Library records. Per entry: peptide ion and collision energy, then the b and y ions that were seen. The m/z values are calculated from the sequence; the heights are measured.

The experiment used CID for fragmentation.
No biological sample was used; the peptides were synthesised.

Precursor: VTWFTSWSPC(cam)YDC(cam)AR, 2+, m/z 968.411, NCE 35
[387.203, 1] "b3+"
[406.187, 3] "y3+"
[471.184, 1] "y7++"
[521.214, 7] "y4+"
[534.271, 2] "b4+"
[607.740, 1] "y9++"
[635.319, 2] "b5+"
[651.255, 1] "y10++"
[684.277, 2] "y5+"
[701.779, 1] "y11++"
[722.351, 4] "b6+"
[775.314, 2] "y12++"
[844.308, 3] "y6+"
[868.353, 18] "y13++"
[908.430, 15] "b7+"
[918.877, 2] "y14++"
[941.360, 100] "y7+"
[995.462, 8] "b8+"
[1028.392, 99] "y8+"
[1092.515, 1] "b9+"
[1214.472, 27] "y9+"
[1252.546, 2] "b10+"
[1301.504, 22] "y10+"
[1402.551, 15] "y11+"
[1415.609, 4] "b11+"
[1530.636, 1] "b12+"
[1549.620, 6] "y12+"
[1690.667, 1] "b13+"
[1735.699, 1] "y13+"
[1761.704, 1] "b14+"

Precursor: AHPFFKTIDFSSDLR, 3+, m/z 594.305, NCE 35
[175.119, 1] "y1+"
[209.103, 13] "b2+"
[227.116, 1] "b4++"
[288.203, 13] "y2+"
[289.151, 2] "y5++"
[306.156, 1] "b3+"
[362.685, 1] "y6++"
[364.698, 1] "b6++"
[403.230, 1] "y3+"
[415.221, 1] "b7++"
[420.198, 1] "y7++"
[453.224, 1] "b4+"
[471.763, 1] "b8++"
[476.740, 1] "y8++"
[490.262, 1] "y4+"
[527.264, 1] "y9++"
[529.277, 2] "b9++"
[577.294, 1] "y5+"
[600.293, 1] "b5+"
[602.811, 1] "b10++"
[646.327, 1] "b11++"
[664.846, 1] "y11++"
[689.843, 1] "b12++"
[724.362, 3] "y6+"
[728.388, 1] "b6+"
[738.380, 2] "y12++"
[747.357, 20] "b13++"
[786.906, 100] "y13++"
[803.899, 1] "b14++"
[829.436, 1] "b7+"
[839.389, 2] "y7+"
[855.436, 1] "y14++"
[942.520, 1] "b8+"
[952.473, 1] "y8+"
[1053.521, 1] "y9+"
[1057.547, 1] "b9+"
[1181.616, 1] "y10+"
[1204.615, 1] "b10+"
[1328.684, 1] "y11+"
[1475.753, 1] "y12+"

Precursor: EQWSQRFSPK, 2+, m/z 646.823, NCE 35
[244.166, 35] "y2+"
[258.108, 8] "b2+"
[317.687, 1] "y5++"
[331.198, 10] "y3+"
[408.193, 2] "b6++"
[425.233, 2] "y7++"
[444.188, 3] "b3+"
[478.266, 8] "y4+"
[518.272, 39] "y8++"
[525.244, 3] "b8++"
[531.220, 2] "b4+"
[573.770, 29] "b9++"
[582.301, 100] "y9++"
[634.367, 14] "y5+"
[659.278, 1] "b5+"
[762.426, 12] "y6+"
[815.379, 15] "b6+"
[849.458, 36] "y7+"
[962.448, 15] "b7+"
[1035.537, 37] "y8+"
[1049.480, 88] "b8+"
[1146.533, 6] "b9+"
[1163.596, 1] "y9+"

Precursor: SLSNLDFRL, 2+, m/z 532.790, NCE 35
[201.123, 27] "b2+"
[288.155, 19] "b3+"
[288.203, 19] "y2+"
[332.195, 3] "y5++"
[389.216, 2] "y6++"
[402.198, 8] "b4+"
[432.732, 25] "y7++"
[435.271, 26] "y3+"
[467.243, 45] "b8++"
[489.274, 6] "y8++"
[515.282, 54] "b5+"
[550.298, 73] "y4+"
[630.309, 11] "b6+"
[663.382, 19] "y5+"
[777.378, 22] "b7+"
[777.425, 22] "y6+"
[864.457, 100] "y7+"
[933.479, 6] "b8+"
[977.541, 1] "y8+"

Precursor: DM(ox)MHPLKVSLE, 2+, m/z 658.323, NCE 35
[261.145, 13] "y2+"
[263.070, 9] "b2+"
[288.174, 1] "y5++"
[348.177, 6] "y3+"
[371.157, 1] "b6++"
[393.242, 2] "y7++"
[394.110, 7] "b3+"
[435.204, 3] "b7++"
[447.245, 10] "y4+"
[461.771, 14] "y8++"
[484.738, 7] "b8++"
[527.292, 25] "y9++"
[528.254, 16] "b9++"
[531.169, 49] "b4+"
[575.340, 39] "y5+"
[584.796, 100] "b10++"
[600.809, 45] "y10++"
[628.222, 5] "b5+"
[688.424, 5] "y6+"
[741.306, 25] "b6+"
[785.477, 86] "y7+"
[869.401, 19] "b7+"
[922.536, 14] "y8+"
[968.469, 24] "b8+"
[1053.576, 8] "y9+"
[1055.501, 15] "b9+"
[1168.585, 9] "b10+"
[1200.612, 1] "y10+"

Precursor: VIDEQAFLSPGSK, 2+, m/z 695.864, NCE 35
[213.160, 4] "b2+"
[234.145, 2] "y2+"
[291.166, 2] "y3+"
[328.187, 4] "b3+"
[368.205, 1] "y7++"
[388.219, 74] "y4+"
[457.229, 13] "b4+"
[467.753, 2] "y9++"
[475.251, 100] "y5+"
[532.275, 1] "y10++"
[585.288, 15] "b5+"
[588.335, 37] "y6+"
[646.330, 5] "y12++"
[656.325, 27] "b6+"
[735.404, 45] "y7+"
[803.393, 28] "b7+"
[806.441, 37] "y8+"
[916.477, 69] "b8+"
[934.499, 17] "y9+"
[1003.509, 38] "b9+"
[1063.542, 10] "y10+"
[1100.562, 1] "b10+"
[1157.584, 1] "b11+"
[1178.569, 42] "y11+"
[1244.616, 3] "b12+"
[1291.653, 1] "y12+"

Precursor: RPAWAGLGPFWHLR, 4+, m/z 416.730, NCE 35
[127.584, 1] "b2++"
[142.425, 1] "y3+++"
[144.605, 1] "y2++"
[163.103, 1] "b3++"
[175.119, 1] "y1+"
[204.452, 1] "y4+++"
[213.135, 1] "y3++"
[253.475, 1] "y5+++"
[254.161, 21] "b2+"
[256.142, 5] "b4++"
[288.203, 1] "y2+"
[291.661, 29] "b5++"
[304.833, 1] "y7+++"
[306.174, 1] "y4++"
[320.172, 14] "b6++"
[325.198, 4] "b3+"
[342.527, 8] "y8+++"
[361.535, 24] "y9+++"
[376.714, 23] "b7++"
[379.708, 2] "y5++"
[405.224, 13] "b8++"
[425.262, 1] "y3+"
[428.235, 15] "y6++"
[447.240, 6] "y11+++"
[456.746, 44] "y7++"
[459.572, 1] "b12+++"
[503.270, 1] "y13+++"
[511.278, 11] "b4+"
[513.288, 21] "y8++"
[527.285, 1] "b10++"
[541.798, 100] "y9++"
[577.317, 26] "y10++"
[582.315, 10] "b5+"
[611.341, 1] "y4+"
[620.325, 1] "b11++"
[639.336, 6] "b6+"
[670.357, 1] "y11++"
[688.854, 1] "b12++"
[745.396, 1] "b13++"
[752.420, 1] "b7+"
[754.401, 1] "y13++"
[758.410, 1] "y5+"
[809.442, 1] "b8+"
[855.462, 1] "y6+"
[912.484, 1] "y7+"

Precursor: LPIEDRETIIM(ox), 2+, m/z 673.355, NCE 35
[211.144, 7] "b2+"
[279.137, 53] "y2+"
[324.228, 7] "b3+"
[392.221, 10] "y3+"
[427.224, 1] "b7++"
[453.271, 10] "b4+"
[477.748, 14] "b8++"
[493.269, 6] "y4+"
[511.745, 3] "y8++"
[534.290, 43] "b9++"
[568.287, 14] "y9++"
[568.298, 14] "b5+"
[590.832, 40] "b10++"
[616.813, 100] "y10++"
[622.312, 4] "y5+"
[724.399, 3] "b6+"
[778.413, 10] "y6+"
[853.441, 8] "b7+"
[893.440, 26] "y7+"
[954.489, 31] "b8+"
[1022.482, 32] "y8+"
[1067.573, 91] "b9+"
[1135.566, 19] "y9+"
[1180.657, 67] "b10+"
[1232.619, 2] "y10+"

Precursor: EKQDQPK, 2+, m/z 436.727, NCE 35
[147.113, 7] "y1+"
[244.129, 49] "y4++"
[244.166, 49] "y2+"
[251.119, 4] "b4++"
[258.145, 4] "b2+"
[308.158, 6] "y5++"
[315.148, 1] "b5++"
[363.674, 13] "b6++"
[372.206, 100] "y6++"
[372.224, 100] "y3+"
[386.203, 84] "b3+"
[487.251, 30] "y4+"
[501.230, 32] "b4+"
[615.310, 76] "y5+"
[629.289, 16] "b5+"
[726.342, 3] "b6+"
[743.405, 9] "y6+"